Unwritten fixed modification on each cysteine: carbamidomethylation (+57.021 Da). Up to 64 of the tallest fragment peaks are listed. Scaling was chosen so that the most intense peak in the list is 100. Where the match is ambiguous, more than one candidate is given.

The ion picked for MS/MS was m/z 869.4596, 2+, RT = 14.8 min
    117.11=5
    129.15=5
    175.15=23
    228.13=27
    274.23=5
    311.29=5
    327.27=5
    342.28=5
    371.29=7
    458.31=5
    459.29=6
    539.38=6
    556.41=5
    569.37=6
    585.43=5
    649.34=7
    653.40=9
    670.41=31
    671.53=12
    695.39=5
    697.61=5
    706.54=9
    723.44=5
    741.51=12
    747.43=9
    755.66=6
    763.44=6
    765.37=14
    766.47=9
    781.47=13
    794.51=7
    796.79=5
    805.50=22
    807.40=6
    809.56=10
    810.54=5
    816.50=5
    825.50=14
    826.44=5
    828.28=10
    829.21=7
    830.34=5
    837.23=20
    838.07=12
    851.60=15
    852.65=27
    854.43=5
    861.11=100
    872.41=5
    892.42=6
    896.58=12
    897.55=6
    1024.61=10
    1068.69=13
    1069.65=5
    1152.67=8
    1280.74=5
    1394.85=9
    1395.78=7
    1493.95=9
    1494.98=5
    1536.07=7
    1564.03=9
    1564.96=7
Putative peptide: VQVNQQQSRPNANVR (prob. 0.99)
Mods: none
Elemental formula: C70H120N28O24
Calculated mass: 1736.9030 Da
Bonds covered: 9 of 14
Protein: Small GTP binding protein rab1a, putative (TGME49_214770, A0A125YLS2)
Peak labels:
670.41 → y(6)
228.13 → b(2)
175.15 → y(1)
825.50 → b(7)
1068.69 → b(9)
671.53 → y(6) iso1
896.58 → y(8)-NH3
809.56 → y(7)-NH3
1024.61 → y(9)-NH3
653.40 → y(6)-NH3
1564.03 → b(14)
706.54 → y(12)^2
1152.67 → y(10)-NH3
371.29 → y(3)-NH3
1564.96 → b(14) iso1
649.34 → y(11)^2
459.29 → y(4)
897.55 → y(8)-NH3 iso1
807.40 → b(7)-H2O
569.37 → b(5)
556.41 → y(5)-NH3
1280.74 → y(11)-NH3
327.27 → b(3)
1069.65 → b(9) iso1
585.43 → y(10)^2
810.54 → y(7)-NH3 iso1
274.23 → y(2)

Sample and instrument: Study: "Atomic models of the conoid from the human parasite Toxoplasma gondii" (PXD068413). Sample from Toxoplasma gondii. The protease here was trypsin. For these measurements the instrument was Orbitrap Eclipse. Fragment masses are of low resolution, good to about 0.5 m/z.